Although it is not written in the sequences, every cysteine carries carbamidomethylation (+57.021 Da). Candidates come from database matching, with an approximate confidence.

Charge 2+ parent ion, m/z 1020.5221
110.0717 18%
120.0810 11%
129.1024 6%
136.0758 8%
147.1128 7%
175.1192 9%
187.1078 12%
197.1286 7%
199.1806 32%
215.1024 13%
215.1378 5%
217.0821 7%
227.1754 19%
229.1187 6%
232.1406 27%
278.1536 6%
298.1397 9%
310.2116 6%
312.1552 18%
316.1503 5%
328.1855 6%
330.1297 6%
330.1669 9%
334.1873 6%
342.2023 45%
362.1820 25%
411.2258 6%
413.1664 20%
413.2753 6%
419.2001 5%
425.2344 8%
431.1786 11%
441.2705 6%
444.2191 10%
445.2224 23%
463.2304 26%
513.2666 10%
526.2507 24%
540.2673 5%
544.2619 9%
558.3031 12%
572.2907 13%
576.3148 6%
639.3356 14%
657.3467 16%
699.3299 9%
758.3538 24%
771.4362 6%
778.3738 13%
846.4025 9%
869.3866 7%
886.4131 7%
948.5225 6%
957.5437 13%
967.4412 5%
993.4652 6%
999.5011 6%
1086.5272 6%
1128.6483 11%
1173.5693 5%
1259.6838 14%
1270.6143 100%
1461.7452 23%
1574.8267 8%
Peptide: LIDVDTIPSSLQGEFFMK, confident, 99%
Formula: C93H146N20O29S | Calculated monoisotopic mass: 2039.0285 Da | Precursor error: +0.5 ppm | Bonds covered: 13 of 17 | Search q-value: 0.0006 | Protein: Uncharacterized protein LOC118274605 (LOC118274605, A0A9R0EP52) | Organism: Spodoptera frugiperda | Neutral mass: 2039.030 Da
Peak annotations:
110.0717 18% (?)
120.0810 11% (imm. F)
129.1024 6% (y1-H2O)
136.0758 8% (?)
147.1128 7% (y1)
175.1192 9% (?)
187.1078 12% (?)
197.1286 7% (?)
199.1806 32% (a2)
215.1024 13% (?)
215.1378 5% (?)
217.0821 7% (?)
227.1754 19% (b2)
229.1187 6% (?)
232.1406 27% (?)
278.1536 6% (y2)
298.1397 9% (int. VDT-H2O)
310.2116 6% (?)
312.1552 18% (int. DTI-H2O)
316.1503 5% (int. VDT)
328.1855 6% (int. IDV)
330.1297 6% (int. DVD)
330.1669 9% (int. DTI)
334.1873 6% (?)
342.2023 45% (b3)
362.1820 25% (?)
411.2258 6% (?)
413.1664 20% (?)
413.2753 6% (a4)
419.2001 5% (?)
425.2344 8% (?)
431.1786 11% (int. DVDT)
441.2705 6% (b4)
444.2191 10% (?)
445.2224 23% (?)
463.2304 26% (?)
513.2666 10% (int. PSSLQ)
526.2507 24% (?)
540.2673 5% (?)
544.2619 9% (?)
558.3031 12% (?)
572.2907 13% (y4)
576.3148 6% (?)
639.3356 14% (b6-H2O)
657.3467 16% (b6)
699.3299 9% (?)
758.3538 24% (y6)
771.4362 6% (?)
778.3738 13% (?)
846.4025 9% (?)
869.3866 7% (y7-NH3)
886.4131 7% (y7)
948.5225 6% (?)
957.5437 13% (?)
967.4412 5% (?)
993.4652 6% (?)
999.5011 6% (y8)
1086.5272 6% (y9)
1128.6483 11% (?)
1173.5693 5% (y10)
1259.6838 14% (?)
1270.6143 100% (y11)
1461.7452 23% (?)
1574.8267 8% (?)

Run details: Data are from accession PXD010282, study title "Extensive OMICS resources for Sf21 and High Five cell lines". Species listed for the study: Spodoptera frugiperda and Trichoplusia ni. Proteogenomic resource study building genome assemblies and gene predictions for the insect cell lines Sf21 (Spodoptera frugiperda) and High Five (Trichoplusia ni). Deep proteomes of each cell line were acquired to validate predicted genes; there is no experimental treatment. Protein digestion was performed with trypsin. Processing: isotope clusters collapsed and converted to charge 1; other peaks left as measured.